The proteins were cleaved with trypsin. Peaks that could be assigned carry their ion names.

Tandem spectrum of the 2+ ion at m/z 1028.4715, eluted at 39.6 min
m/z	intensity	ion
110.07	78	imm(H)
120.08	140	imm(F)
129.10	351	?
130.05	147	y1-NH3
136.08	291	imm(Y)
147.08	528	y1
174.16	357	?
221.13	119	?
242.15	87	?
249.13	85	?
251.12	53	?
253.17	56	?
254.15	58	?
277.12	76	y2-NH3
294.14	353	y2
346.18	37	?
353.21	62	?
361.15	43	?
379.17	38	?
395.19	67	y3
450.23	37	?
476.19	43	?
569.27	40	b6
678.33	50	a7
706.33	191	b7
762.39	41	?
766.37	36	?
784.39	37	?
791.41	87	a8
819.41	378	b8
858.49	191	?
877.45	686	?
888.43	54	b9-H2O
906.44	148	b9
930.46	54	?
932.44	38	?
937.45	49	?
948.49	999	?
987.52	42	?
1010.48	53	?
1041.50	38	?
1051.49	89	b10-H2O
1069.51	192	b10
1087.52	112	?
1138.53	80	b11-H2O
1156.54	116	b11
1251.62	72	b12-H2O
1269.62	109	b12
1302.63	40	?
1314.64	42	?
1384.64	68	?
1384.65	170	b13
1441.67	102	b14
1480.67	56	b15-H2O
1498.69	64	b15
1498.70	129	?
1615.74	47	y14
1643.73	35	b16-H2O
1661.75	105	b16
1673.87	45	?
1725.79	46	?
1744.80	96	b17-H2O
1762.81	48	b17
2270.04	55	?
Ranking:
1. GPSQAQHISYSLDGGYTFQ (0.99)
Modifications: none
Chemical formula: C91H130N24O31
Theoretical neutral mass: 2054.9334 Da
Share of listed intensity explained: 49%
Bonds covered: 14 of 18
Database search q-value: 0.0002
Measured neutral mass: 2054.928 Da